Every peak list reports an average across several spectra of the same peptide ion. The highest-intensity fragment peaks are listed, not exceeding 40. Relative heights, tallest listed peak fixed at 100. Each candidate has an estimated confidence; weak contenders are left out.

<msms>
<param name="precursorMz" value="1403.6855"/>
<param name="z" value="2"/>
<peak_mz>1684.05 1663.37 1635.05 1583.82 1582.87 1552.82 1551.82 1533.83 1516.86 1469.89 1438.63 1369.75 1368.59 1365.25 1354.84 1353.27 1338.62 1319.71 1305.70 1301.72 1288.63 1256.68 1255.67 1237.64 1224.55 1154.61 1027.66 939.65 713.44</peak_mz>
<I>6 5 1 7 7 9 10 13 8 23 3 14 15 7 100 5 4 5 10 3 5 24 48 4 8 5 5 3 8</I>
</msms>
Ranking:
1. LDTLC(+57.02)DLYETLTITQSIIYC(+57.02)NTR (prob. 0.90)
Mods: carbamidomethylation on C5 and carbamidomethylation on C20; Molecular formula: C121H196N30O42S2; Calculated mass: 2805.3565 Da; Share of listed intensity explained: 59%; Bonds covered: 8 of 22
Fragment matches: 713.44 y5+, 939.65 y7+, 1154.61 y9+, 1224.55 b10+, 1237.64 y10-H2O+, 1255.67 y10+, 1256.68 y10+ isotope, 1319.71 b11-H2O+, 1368.59 y11+, 1369.75 y11+ isotope, 1438.63 b12+, 1469.89 y12+, 1533.83 b13-H2O+, 1551.82 b13+, 1552.82 b13+ isotope, 1582.87 y13+, 1583.82 y13+ isotope, 1635.05 b14-H2O+, 1684.05 y14+

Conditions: Origin (species): Plasmodium falciparum. Note that fragmentation was by CID. Fragment masses are of low resolution, good to about 0.5 m/z.